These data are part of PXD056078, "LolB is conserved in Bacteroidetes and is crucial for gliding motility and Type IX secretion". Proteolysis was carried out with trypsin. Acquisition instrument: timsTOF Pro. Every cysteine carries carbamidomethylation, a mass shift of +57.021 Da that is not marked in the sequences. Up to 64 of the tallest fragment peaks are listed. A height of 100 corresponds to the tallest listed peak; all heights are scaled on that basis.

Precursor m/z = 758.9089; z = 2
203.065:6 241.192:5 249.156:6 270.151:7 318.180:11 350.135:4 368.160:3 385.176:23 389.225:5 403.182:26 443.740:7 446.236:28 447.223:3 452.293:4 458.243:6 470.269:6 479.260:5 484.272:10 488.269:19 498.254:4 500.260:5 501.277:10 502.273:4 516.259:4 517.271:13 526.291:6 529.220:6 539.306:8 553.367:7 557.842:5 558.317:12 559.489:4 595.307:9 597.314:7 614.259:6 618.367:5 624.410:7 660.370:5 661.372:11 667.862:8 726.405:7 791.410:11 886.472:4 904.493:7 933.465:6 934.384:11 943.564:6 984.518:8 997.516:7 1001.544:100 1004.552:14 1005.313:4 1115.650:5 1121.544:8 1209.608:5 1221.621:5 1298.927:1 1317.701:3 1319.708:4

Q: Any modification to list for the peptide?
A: None.

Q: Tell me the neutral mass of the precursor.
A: 1515.803 Da, calculated as (m/z − 1.00728) × 2.

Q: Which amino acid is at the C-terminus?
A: K, lysine.

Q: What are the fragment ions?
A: y3 = 318.180, y5 = 446.236, y7 = 660.370, y8 = 791.410, y9 = 904.493, y10 = 1001.544, y10^2 = 501.277, b4 = 403.182, b7 = 726.405, y9-H2O^2 = 443.740, y10-NH3 = 984.518, b4-H2O = 385.176, b5-H2O = 498.254, b6-H2O = 595.307, int(SD) = 203.065

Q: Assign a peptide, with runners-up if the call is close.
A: SLSDLPIMTLGANGK
Assignment confidence: 99%

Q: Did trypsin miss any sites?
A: There are none.

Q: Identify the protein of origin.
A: Hydrophobic/amphiphilic exporter-1, HAE1 family (SAMN05444388_101682, A0A1M5H3U1), residues 132 to 146 (other genes whose proteins hold it: 1).

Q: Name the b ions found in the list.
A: b4 and b7.

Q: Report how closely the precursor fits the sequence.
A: The expected m/z is 758.9056, making the error +4.3 ppm.